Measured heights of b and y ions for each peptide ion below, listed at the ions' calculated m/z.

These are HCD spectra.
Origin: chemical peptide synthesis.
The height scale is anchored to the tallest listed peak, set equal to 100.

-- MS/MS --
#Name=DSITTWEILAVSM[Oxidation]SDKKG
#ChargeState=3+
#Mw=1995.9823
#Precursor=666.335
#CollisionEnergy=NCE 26
| m/e | Height [%] | assignment |
| ---: | ---: | ---: |
| 203.0663 | 12 | b2 |
| 204.1343 | 3 | y2 |
| 316.1503 | 4 | b3 |
| 332.2292 | 4 | y3 |
| 417.1980 | 8 | b4 |
| 526.2762 | 5 | y10^2+ |
| 647.3396 | 10 | y12^2+ |
| 740.3792 | 25 | y13^2+ |
| 768.3557 | 11 | y7 |
| 790.9031 | 44 | y14^2+ |
| 841.4269 | 100 | y15^2+ |
| 867.4241 | 8 | y8 |
| 897.9689 | 19 | y16^2+ |
| 938.4612 | 10 | y9 |
| 1051.5452 | 11 | y10 |
| 1164.6293 | 5 | y11 |
| 1293.6719 | 5 | y12 |

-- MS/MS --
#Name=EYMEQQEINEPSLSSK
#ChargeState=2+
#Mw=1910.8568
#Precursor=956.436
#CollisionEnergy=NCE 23
| m/e | Height [%] | assignment |
| ---: | ---: | ---: |
| 147.1128 | 4 | y1 |
| 234.1448 | 14 | y2 |
| 293.1132 | 19 | b2 |
| 321.1768 | 32 | y3 |
| 424.1537 | 10 | b3 |
| 434.2609 | 6 | y4 |
| 521.2930 | 5 | y5 |
| 553.1963 | 11 | b4 |
| 616.3119 | 1 | y11^2+ |
| 618.3457 | 100 | y6 |
| 680.3412 | 8 | y12^2+ |
| 681.2549 | 12 | b5 |
| 744.8625 | 7 | y13^2+ |
| 747.3883 | 23 | y7 |
| 809.3134 | 14 | b6 |
| 810.3827 | 22 | y14^2+ |
| 861.4312 | 66 | y8 |
| 891.9144 | 3 | y15^2+ |
| 938.3560 | 19 | b7 |
| 974.5153 | 41 | y9 |
| 1051.4401 | 17 | b8 |
| 1103.5579 | 44 | y10 |
| 1165.4830 | 6 | b9 |
| 1231.6165 | 35 | y11 |
| 1294.5256 | 25 | b10 |
| 1359.6750 | 21 | y12 |
| 1391.5784 | 1 | b11 |
| 1478.6104 | 1 | b12 |
| 1488.7177 | 15 | y13 |
| 1591.6945 | 4 | b13 |
| 1619.7582 | 4 | y14 |
| 1678.7264 | 2 | b14 |
| 1765.7585 | 1 | b15 |

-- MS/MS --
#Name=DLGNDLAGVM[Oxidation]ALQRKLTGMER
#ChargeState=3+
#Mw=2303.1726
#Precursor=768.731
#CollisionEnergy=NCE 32
| m/e | Height [%] | assignment |
| ---: | ---: | ---: |
| 175.1190 | 14 | y1 |
| 229.1183 | 40 | b2 |
| 286.1397 | 14 | b3 |
| 400.1827 | 12 | b4 |
| 492.2235 | 1 | y4 |
| 495.7793 | 1 | y8^2+ |
| 515.2096 | 17 | b5 |
| 559.8086 | 2 | y9^2+ |
| 593.2712 | 5 | y5 |
| 616.3506 | 3 | y10^2+ |
| 628.2937 | 6 | b6 |
| 651.8691 | 5 | y11^2+ |
| 699.3308 | 4 | b7 |
| 706.3552 | 2 | y6 |
| 725.3868 | 27 | y12^2+ |
| 774.9211 | 11 | y13^2+ |
| 803.4318 | 94 | y14^2+ |
| 838.9504 | 100 | y15^2+ |
| 895.4924 | 38 | y16^2+ |
| 953.0059 | 23 | y17^2+ |
| 1010.0273 | 12 | y18^2+ |
| 1038.5381 | 45 | y19^2+ |

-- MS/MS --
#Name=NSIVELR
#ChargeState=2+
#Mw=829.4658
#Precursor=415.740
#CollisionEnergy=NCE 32
| m/e | Height [%] | assignment |
| ---: | ---: | ---: |
| 175.1190 | 20 | y1 |
| 202.0822 | 20 | b2 |
| 258.6606 | 2 | y4^2+ |
| 288.2030 | 45 | y2 |
| 315.1663 | 9 | b3 |
| 417.2456 | 33 | y3 |
| 516.3140 | 100 | y4 |
| 629.3981 | 42 | y5 |
| 716.4301 | 14 | y6 |

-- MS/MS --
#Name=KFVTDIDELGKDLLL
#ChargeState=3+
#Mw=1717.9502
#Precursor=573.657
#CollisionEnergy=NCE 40
| m/e | Height [%] | assignment |
| ---: | ---: | ---: |
| 132.1019 | 100 | y1 |
| 245.1860 | 13 | y2 |
| 276.1707 | 16 | b2 |
| 375.2391 | 24 | b3 |
| 476.2867 | 10 | b4 |
| 591.3137 | 50 | b5 |
| 601.3920 | 4 | y5 |
| 658.4134 | 27 | y6 |
| 681.3510 | 21 | b12^2+ |
| 704.3978 | 23 | b6 |
| 737.8930 | 4 | b13^2+ |
| 819.4247 | 29 | b7 |
| 948.4673 | 19 | b8 |
| 1061.5514 | 9 | b9 |
| 1118.5729 | 5 | b10 |

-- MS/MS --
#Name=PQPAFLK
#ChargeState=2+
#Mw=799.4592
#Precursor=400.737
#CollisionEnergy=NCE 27
| m/e | Height [%] | assignment |
| ---: | ---: | ---: |
| 147.1128 | 14 | y1 |
| 226.1186 | 53 | b2 |
| 260.1969 | 8 | y2 |
| 394.2085 | 2 | b4 |
| 407.2653 | 7 | y3 |
| 478.3024 | 3 | y4 |
| 541.2769 | 6 | b5 |
| 575.3552 | 100 | y5 |
| 654.3610 | 3 | b6 |
| 703.4138 | 4 | y6 |

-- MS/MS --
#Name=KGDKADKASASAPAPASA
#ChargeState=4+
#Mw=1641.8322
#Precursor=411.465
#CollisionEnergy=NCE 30
| m/e | Height [%] | assignment |
| ---: | ---: | ---: |
| 177.0870 | 64 | y2 |
| 186.1237 | 3 | b2 |
| 301.1506 | 7 | b3 |
| 345.1768 | 19 | y4 |
| 377.5315 | 5 | b12^3+ |
| 407.7245 | 4 | b8^2+ |
| 409.8824 | 15 | b13^3+ |
| 429.2456 | 6 | b4 |
| 433.5615 | 5 | b14^3+ |
| 451.2405 | 5 | b9^2+ |
| 486.7591 | 11 | b10^2+ |
| 500.2827 | 5 | b5 |
| 513.2667 | 8 | y6 |
| 530.2751 | 12 | b11^2+ |
| 565.7936 | 93 | b12^2+ |
| 614.3200 | 21 | b13^2+ |
| 615.3097 | 7 | b6 |
| 649.8386 | 100 | b14^2+ |
| 733.8835 | 2 | b16^2+ |
| 814.4418 | 5 | b8 |
| 972.5109 | 3 | b10 |
| 1059.5430 | 2 | b11 |
| 1130.5801 | 4 | b12 |

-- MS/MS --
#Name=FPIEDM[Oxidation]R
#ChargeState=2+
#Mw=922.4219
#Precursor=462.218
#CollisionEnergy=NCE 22
| m/e | Height [%] | assignment |
| ---: | ---: | ---: |
| 245.1284 | 13 | b2 |
| 322.1544 | 21 | y2 |
| 340.1576 | 6 | y5^2+ |
| 358.2125 | 4 | b3 |
| 388.6840 | 100 | y6^2+ |
| 437.1813 | 4 | y3 |
| 487.2551 | 2 | b4 |
| 566.2239 | 17 | y4 |
| 602.2820 | 15 | b5 |
| 679.3079 | 32 | y5 |
| 776.3607 | 13 | y6 |

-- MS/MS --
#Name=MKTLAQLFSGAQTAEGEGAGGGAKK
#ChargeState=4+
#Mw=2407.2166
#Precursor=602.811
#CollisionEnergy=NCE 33
| m/e | Height [%] | assignment |
| ---: | ---: | ---: |
| 147.1128 | 32 | y1 |
| 337.1887 | 13 | b6^2+ |
| 361.1904 | 8 | b3 |
| 393.7307 | 5 | b7^2+ |
| 416.2196 | 5 | y10^2+ |
| 460.2878 | 6 | y5 |
| 480.7409 | 8 | y11^2+ |
| 516.2595 | 15 | y12^2+ |
| 517.3093 | 17 | y6 |
| 545.3116 | 7 | b5 |
| 566.7833 | 22 | y13^2+ |
| 630.8126 | 15 | y14^2+ |
| 645.3679 | 29 | y8 |
| 666.3311 | 23 | y15^2+ |
| 673.3702 | 35 | b6 |
| 694.8419 | 36 | y16^2+ |
| 738.3578 | 100 | y17^2+ |
| 786.4542 | 25 | b7 |
| 811.8921 | 46 | y18^2+ |
| 831.4319 | 40 | y10 |
| 868.4341 | 12 | y19^2+ |
| 960.4745 | 23 | y11 |
| 1031.5116 | 22 | y12 |
| 1132.5593 | 20 | y13 |

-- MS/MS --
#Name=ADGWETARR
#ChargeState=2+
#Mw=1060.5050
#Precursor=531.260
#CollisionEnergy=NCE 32
| m/e | Height [%] | assignment |
| ---: | ---: | ---: |
| 175.1190 | 10 | y1 |
| 187.0713 | 3 | b2 |
| 252.1561 | 4 | y4^2+ |
| 316.6774 | 1 | y5^2+ |
| 331.2201 | 1 | y2 |
| 402.2572 | 1 | y3 |
| 409.7170 | 2 | y6^2+ |
| 430.1721 | 1 | b4 |
| 438.2278 | 100 | y7^2+ |
| 495.7412 | 4 | y8^2+ |
| 503.3049 | 3 | y4 |
| 559.2147 | 1 | b5 |
| 632.3475 | 3 | y5 |
| 660.2624 | 1 | b6 |
| 731.2995 | 1 | b7 |
| 875.4482 | 1 | y7 |
| 887.4006 | 3 | b8 |

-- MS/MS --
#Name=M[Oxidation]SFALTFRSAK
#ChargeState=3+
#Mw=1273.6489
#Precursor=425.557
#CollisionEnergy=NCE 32
| m/e | Height [%] | assignment |
| ---: | ---: | ---: |
| 147.1128 | 42 | y1 |
| 218.1499 | 3 | y2 |
| 235.0747 | 11 | b2 |
| 304.6794 | 5 | y5^2+ |
| 305.1819 | 6 | y3 |
| 355.2032 | 36 | y6^2+ |
| 382.1431 | 5 | b3 |
| 411.7452 | 48 | y7^2+ |
| 447.2638 | 60 | y8^2+ |
| 453.1802 | 3 | b4 |
| 461.2831 | 29 | y4 |
| 520.7980 | 11 | y9^2+ |
| 564.3140 | 8 | y10^2+ |
| 608.3515 | 37 | y5 |
| 709.3992 | 100 | y6 |
| 822.4832 | 33 | y7 |
| 893.5203 | 23 | y8 |

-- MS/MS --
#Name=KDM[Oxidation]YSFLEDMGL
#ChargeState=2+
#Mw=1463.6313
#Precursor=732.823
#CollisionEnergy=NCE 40
| m/e | Height [%] | assignment |
| ---: | ---: | ---: |
| 132.1019 | 76 | y1 |
| 189.1234 | 100 | y2 |
| 244.1292 | 20 | b2 |
| 320.1638 | 12 | y3 |
| 391.1646 | 13 | b3 |
| 554.2279 | 13 | b4 |
| 641.2599 | 20 | b5 |
| 788.3284 | 68 | b6 |
| 901.4124 | 24 | b7 |
| 1030.4550 | 5 | b8 |
| 1145.4819 | 26 | b9 |

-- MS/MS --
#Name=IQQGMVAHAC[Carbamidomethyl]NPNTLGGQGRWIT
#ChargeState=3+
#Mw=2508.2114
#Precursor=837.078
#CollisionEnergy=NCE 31
| m/e | Height [%] | assignment |
| ---: | ---: | ---: |
| 120.0655 | 2 | y1 |
| 242.1499 | 62 | b2 |
| 370.2085 | 10 | b3 |
| 558.2704 | 2 | b5 |
| 605.7764 | 3 | b11^2+ |
| 632.3515 | 12 | y5 |
| 650.3439 | 10 | y12^2+ |
| 657.3389 | 3 | b6 |
| 711.3243 | 3 | b13^2+ |
| 761.8481 | 8 | b14^2+ |
| 817.4315 | 16 | y7 |
| 874.4530 | 100 | y8 |
| 891.4286 | 14 | y16^2+ |
| 926.9472 | 8 | y17^2+ |
| 987.5370 | 33 | y9 |
| 1046.0022 | 3 | b20^2+ |
| 1070.5123 | 17 | y20^2+ |
| 1088.5847 | 22 | y10 |
| 1096.5027 | 3 | b10 |
| 1134.5416 | 16 | y21^2+ |
| 1202.6277 | 8 | y11 |
| 1210.5455 | 20 | b11 |
| 1299.6804 | 12 | y12 |
| 1573.7540 | 3 | y14 |

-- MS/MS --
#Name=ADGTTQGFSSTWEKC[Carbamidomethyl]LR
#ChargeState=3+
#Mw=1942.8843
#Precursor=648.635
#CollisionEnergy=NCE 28
| m/e | Height [%] | assignment |
| ---: | ---: | ---: |
| 175.1190 | 5 | y1 |
| 187.0713 | 18 | b2 |
| 244.0928 | 8 | b3 |
| 345.1405 | 8 | b4 |
| 448.2337 | 7 | y3 |
| 496.7527 | 2 | y7^2+ |
| 540.2687 | 3 | y8^2+ |
| 576.3286 | 9 | y4 |
| 583.7848 | 13 | y9^2+ |
| 657.3190 | 16 | y10^2+ |
| 685.8297 | 100 | y11^2+ |
| 705.3712 | 7 | y5 |
| 749.8590 | 42 | y12^2+ |
| 800.3828 | 77 | y13^2+ |
| 850.9067 | 10 | y14^2+ |
| 879.4174 | 40 | y15^2+ |
| 891.4506 | 8 | y6 |
| 936.9309 | 10 | y16^2+ |
| 992.4982 | 6 | y7 |
| 1079.5303 | 3 | y8 |
| 1166.5623 | 6 | y9 |
| 1370.6521 | 3 | y11 |